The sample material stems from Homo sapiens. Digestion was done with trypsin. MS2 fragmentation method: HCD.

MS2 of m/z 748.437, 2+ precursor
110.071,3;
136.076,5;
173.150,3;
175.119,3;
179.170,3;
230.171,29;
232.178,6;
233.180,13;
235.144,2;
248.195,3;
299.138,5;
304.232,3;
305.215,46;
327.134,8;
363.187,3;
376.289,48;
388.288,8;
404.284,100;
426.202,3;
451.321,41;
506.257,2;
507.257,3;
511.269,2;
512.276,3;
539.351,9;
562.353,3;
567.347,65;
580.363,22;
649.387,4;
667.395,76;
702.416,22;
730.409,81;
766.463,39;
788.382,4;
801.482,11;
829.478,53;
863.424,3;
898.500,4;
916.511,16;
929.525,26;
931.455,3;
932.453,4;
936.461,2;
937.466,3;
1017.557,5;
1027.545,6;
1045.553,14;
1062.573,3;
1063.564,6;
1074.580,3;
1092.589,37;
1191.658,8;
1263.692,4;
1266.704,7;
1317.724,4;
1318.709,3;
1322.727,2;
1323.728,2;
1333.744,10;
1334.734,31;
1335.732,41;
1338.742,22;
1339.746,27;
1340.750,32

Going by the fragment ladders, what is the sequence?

The precursor, m/z 748.437 with charge state 2+, has neutral mass 1494.859 Da.

y series read C-terminus first; origin at water plus a proton (19.018):
y1 451.321: +432.303 = K(+304.21)
y2 580.363: +129.042 = E
y3 667.395: +87.032 = S
y4 766.463: +99.068 = V
y5 929.525: +163.062 = Y
y6 1092.589: +163.064 = Y
Remainder from the last y ion to MH+: 403.28 = V with the terminal +304.21

Stepping through the b ions from the N-terminus, beginning from a proton (1.007):
b1 404.284: +403.277 = V with the terminal +304.21
b2 567.347: +163.063 = Y
b3 730.409: +163.062 = Y
b4 829.478: +99.069 = V
b5 916.511: +87.033 = S
b6 1045.553: +129.042 = E
From the final b ion to the full peptide (MH+, water subtracted): 432.30 = K(+304.21)

(tmtpro)-VYYVSEK(tmtpro) is the matched peptide, and its calculated mass is 1494.858 Da.

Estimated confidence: 99%
Matched peaks: immonium Y at 136.076; YY-CO internal at 299.138; tag ion at 305.215; YY internal at 327.134; a1 at 376.289; b1 at 404.284; YYV internal at 426.202; y1 at 451.321; a2 at 539.351; y2-H2O at 562.353; b2 at 567.347; y2 at 580.363; y3-H2O at 649.387; y3 at 667.395; a3 at 702.416; b3 at 730.409; y4 at 766.463; a4 at 801.482; b4 at 829.478; b5-H2O at 898.500; b5 at 916.511; y5 at 929.525; a6 at 1017.557; b6-H2O at 1027.545; b6 at 1045.553; y6-H2O at 1074.580; y6 at 1092.589